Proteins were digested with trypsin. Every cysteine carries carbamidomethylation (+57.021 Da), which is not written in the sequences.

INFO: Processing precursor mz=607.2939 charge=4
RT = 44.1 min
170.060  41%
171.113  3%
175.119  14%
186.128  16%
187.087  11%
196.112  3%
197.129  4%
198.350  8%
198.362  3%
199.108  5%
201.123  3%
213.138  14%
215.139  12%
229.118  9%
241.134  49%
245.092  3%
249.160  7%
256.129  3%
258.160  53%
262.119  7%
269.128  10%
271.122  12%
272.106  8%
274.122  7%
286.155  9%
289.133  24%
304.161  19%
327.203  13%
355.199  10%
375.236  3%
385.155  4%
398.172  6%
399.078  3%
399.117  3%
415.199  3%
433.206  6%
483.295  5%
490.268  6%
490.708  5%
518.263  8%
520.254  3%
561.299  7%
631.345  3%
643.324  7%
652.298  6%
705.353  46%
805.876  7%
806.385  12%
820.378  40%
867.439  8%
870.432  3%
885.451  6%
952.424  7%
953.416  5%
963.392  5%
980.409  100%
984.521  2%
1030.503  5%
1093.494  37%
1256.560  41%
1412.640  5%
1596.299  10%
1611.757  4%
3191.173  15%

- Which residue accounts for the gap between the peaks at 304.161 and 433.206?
  That is a gap of 129.045, so it matches glutamate (E) (residue mass 129.043).

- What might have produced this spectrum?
  WVEICKPTGVYICDGSKEER
Conf.: 99%
Also possible: n/a

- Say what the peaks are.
  175.119: y1 +R, 304.161: y2 +E, 433.206: y3 +E, 561.299: y4 +K, 705.353: y6 +GS, 820.378: y7 +D, 980.409: y8 +C, 490.708: y8++, 1093.494: y9 +I, 1256.560: y10 +Y, 1412.640: y12 +GV, 805.876: y14++ +PT, 286.155: b2 +WV, 415.199: b3 +E, 963.392: y8-NH3, 258.160: a2, 171.113: int PT-CO, 199.108: int PT, 201.123: int VE-CO, 229.118: int VE, 256.129: int PTG, 274.122: int IC, 289.133: int CK, 327.203: int KPT, 355.199: int PTGV, 518.263: int PTGVY, 631.345: int PTGVYI